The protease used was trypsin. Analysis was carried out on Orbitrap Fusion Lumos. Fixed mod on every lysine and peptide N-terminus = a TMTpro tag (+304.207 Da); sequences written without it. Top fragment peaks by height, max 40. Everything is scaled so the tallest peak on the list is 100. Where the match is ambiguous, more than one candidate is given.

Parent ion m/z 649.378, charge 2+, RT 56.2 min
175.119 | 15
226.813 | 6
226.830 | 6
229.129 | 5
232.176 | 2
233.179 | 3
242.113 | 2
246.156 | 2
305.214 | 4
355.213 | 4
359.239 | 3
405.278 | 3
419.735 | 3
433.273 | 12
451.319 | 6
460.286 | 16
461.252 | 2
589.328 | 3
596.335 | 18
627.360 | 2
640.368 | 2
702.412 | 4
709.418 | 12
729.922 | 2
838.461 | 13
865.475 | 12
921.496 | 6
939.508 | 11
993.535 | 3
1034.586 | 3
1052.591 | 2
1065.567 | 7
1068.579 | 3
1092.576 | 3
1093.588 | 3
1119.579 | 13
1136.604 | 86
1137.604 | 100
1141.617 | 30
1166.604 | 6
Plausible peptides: {"QYIETIAR": 0.99}
Elemental formula: C52[13C]7H97N13[15N]2O17; Monoisotopic mass: 1296.7362 Da; Matched intensity: 33%; Bond coverage: 7 of 7
Peak identities: 596.34 [b2+], 460.29 [y4+], 175.12 [y1+], 838.46 [b4+], 865.48 [y7+], 709.42 [b3+], 433.27 [b1+], 939.51 [b5+], 921.50 [b5-H2O+], 229.13 [y2-NH3+], 305.21 [whole tag], 702.41 [y6+], 589.33 [y5+], 1034.59 [b6-H2O+], 359.24 [y3+], 405.28 [a1+], 1052.59 [b6+], 246.16 [y2+], 640.37 [prec-H2O++]